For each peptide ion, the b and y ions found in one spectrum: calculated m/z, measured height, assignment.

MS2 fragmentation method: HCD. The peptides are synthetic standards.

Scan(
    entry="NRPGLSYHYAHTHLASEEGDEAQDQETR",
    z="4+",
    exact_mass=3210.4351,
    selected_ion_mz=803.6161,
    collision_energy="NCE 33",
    masses=np.array([175.119,271.151,276.167,324.651,387.193,388.680,405.209,424.199,425.226,463.236,466.562,512.248,533.268,538.310,544.767,549.943,573.622,574.744,580.286,602.633,625.342,645.647,648.295,648.815,688.661,699.339,707.668,746.010,767.869,776.353,788.405,789.025,812.704,824.411,839.364,847.390,859.929,903.445,925.464,958.417,967.966,976.433,1032.488,1060.999,1062.465,1088.527,1091.460,1118.512,1143.997,1148.481,1159.564,1183.033,1218.552,1277.524,1296.623,1397.671,1406.567,1493.599,1564.636]),
    heights=np.array([23,17,51,1,4,5,24,2,1,45,2,46,74,3,24,30,34,1,21,18,12,19,100,16,24,21,15,70,42,91,43,19,4,28,3,75,32,6,13,12,15,30,12,8,4,6,12,27,2,34,11,11,7,15,5,4,5,11,6]),
    ion=["y1","b2","y2","y5++","b10+++","y6++","y3","y7++","b4","b8++","b12+++","b13+++","y4","b5","b9++","b14+++","b15+++","y10++","b10++","b16+++","b6","b17+++","y5","b11++","b18+++","b12++","b19+++","b20+++","b13++","y6","b7","b21+++","b22+++","b14++","y15++","y7","b15++","b16++","b8","y17++","b17++","y8","b18++","b19++","y19++","b9","y9","b20++","y20++","y10","b10","b21++","b22++","y11","b11","b12","y12","y13","y14"]
)

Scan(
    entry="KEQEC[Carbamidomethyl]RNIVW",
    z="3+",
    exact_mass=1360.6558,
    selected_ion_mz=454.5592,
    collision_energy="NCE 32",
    masses=np.array([205.097,258.145,304.166,416.193,473.214,529.756,579.290,945.421,1058.505]),
    heights=np.array([63,7,5,13,100,45,13,18,5]),
    ion=["y1","b2","y2","b6++","b7++","b8++","b9++","b7","b8"]
)

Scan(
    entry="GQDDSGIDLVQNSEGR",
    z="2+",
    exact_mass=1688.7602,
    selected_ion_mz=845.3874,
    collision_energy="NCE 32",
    masses=np.array([175.119,186.087,232.140,301.114,361.183,416.141,448.215,503.173,560.195,562.258,673.279,690.317,788.306,789.385,901.390,902.469,1000.458,1017.496,1130.580,1187.601,1274.634,1389.661,1504.687]),
    heights=np.array([4,23,17,8,6,6,15,3,4,29,17,61,3,48,2,41,8,100,19,40,28,14,22]),
    ion=["y1","b2","y2","b3","y3","b4","y4","b5","b6","y5","b7","y6","b8","y7","b9","y8","b10","y9","y10","y11","y12","y13","y14"]
)

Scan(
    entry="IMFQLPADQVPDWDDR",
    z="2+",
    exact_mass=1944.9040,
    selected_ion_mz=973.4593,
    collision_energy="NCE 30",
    masses=np.array([175.119,245.132,290.146,392.200,405.173,520.259,591.252,633.343,657.291,713.833,803.332,902.400,1030.459,1145.486,1313.576,1426.660]),
    heights=np.array([8,18,12,8,3,25,13,13,11,2,38,3,12,2,100,10]),
    ion=["y1","b2","y2","b3","y3","b4","y4","b5","y11++","y12++","y6","y7","y8","y9","y11","y12"]
)